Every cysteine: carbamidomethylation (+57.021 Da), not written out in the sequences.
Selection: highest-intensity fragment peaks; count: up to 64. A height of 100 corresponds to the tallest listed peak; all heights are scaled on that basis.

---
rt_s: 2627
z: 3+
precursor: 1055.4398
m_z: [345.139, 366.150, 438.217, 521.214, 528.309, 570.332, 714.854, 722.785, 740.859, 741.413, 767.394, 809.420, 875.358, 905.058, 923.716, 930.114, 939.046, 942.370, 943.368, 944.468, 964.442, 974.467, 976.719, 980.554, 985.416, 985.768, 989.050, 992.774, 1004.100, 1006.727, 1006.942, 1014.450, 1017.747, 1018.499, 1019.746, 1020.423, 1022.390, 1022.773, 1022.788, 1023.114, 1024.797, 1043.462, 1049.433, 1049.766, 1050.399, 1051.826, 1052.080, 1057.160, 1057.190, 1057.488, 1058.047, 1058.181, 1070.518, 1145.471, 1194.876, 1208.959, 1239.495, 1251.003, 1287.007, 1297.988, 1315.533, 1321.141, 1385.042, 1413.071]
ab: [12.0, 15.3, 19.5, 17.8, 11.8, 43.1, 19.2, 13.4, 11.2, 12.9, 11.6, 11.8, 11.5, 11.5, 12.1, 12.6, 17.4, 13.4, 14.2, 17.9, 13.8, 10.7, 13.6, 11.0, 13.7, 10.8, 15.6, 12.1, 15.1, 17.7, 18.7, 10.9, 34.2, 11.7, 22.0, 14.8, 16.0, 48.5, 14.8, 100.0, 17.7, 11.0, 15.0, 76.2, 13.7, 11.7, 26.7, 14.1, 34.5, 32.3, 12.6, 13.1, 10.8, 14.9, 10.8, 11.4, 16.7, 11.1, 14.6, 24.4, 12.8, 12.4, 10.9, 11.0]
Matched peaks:
- y5, 570.33
- y12^2, 714.85
- y19^2, 1145.47
- y24^2, 1413.07
- y24^3, 942.37
- y26^3, 1017.75
- b8, 875.36
- b22^2, 1297.99
- y17-18^2, 1014.45
- parent-98^3, 1022.79
- parent-18^3, 1049.43
- parent-17^3, 1049.77
ID: LPEGPVDS(+79.97)EDDEEEDEEIDRTDPLQGR (low, 55%); another sequence or form (low, 45%)

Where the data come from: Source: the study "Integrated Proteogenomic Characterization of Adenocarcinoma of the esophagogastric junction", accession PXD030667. organism=Homo sapiens. Enzyme: trypsin. Tandem mass spectra were obtained on autoflex.